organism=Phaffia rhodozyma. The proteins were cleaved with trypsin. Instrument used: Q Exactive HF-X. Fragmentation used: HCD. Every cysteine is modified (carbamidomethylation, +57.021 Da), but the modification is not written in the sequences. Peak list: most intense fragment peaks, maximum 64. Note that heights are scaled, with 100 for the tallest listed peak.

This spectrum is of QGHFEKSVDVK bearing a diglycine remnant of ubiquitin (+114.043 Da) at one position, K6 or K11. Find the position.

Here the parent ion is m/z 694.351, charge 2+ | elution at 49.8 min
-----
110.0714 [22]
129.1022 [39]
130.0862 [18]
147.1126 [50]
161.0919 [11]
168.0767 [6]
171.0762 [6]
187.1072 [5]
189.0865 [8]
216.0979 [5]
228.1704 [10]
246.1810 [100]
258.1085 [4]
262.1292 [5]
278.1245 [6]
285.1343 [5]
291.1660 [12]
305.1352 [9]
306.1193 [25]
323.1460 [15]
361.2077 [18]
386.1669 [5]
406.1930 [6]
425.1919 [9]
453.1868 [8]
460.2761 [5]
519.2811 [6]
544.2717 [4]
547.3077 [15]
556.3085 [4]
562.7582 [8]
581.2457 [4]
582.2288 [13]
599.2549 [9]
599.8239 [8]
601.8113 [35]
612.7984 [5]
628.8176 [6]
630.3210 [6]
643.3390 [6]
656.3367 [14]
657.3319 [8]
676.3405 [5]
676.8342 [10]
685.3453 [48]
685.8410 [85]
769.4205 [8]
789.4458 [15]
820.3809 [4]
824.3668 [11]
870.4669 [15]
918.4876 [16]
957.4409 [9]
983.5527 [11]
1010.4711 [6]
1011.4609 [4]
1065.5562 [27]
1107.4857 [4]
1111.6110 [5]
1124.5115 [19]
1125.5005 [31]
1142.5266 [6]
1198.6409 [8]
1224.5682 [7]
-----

Supporting ion data: y1 at 147.1126, y2 at 246.1810 and y3 at 361.2077. Fit: K6, not K11. K6 is the modified position, so the peptide reads QGHFEK[GG]SVDVK.

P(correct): 0.99
Peak identities: 110.0714 imm. H, 129.1022 y1-H2O, 130.0862 y1-NH3, 147.1126 y1, 168.0767 b2-H2O, 187.1072 internal-SV, 228.1704 y2-H2O, 246.1810 y2, 285.1343 internal-HF, 305.1352 b3-H2O, 306.1193 b3-NH3, 323.1460 b3, 361.2077 y3, 453.1868 b4-NH3, 460.2761 y4, 544.2717 internal-K[GG]SVD, 547.3077 y5, 562.7582 b9-H2O^2, 581.2457 b5-H2O, 582.2288 b5-NH3, 599.2549 b5, 601.8113 y9^2, 630.3210 y10^2, 685.3453 precursor-H2O^2, 685.8410 precursor-NH3^2, 789.4458 y6, 824.3668 b6-NH3, 918.4876 y7, 1010.4711 b8-NH3, 1065.5562 y8, 1124.5115 b9-H2O, 1125.5005 b9-NH3, 1142.5266 b9, 1224.5682 b10-NH3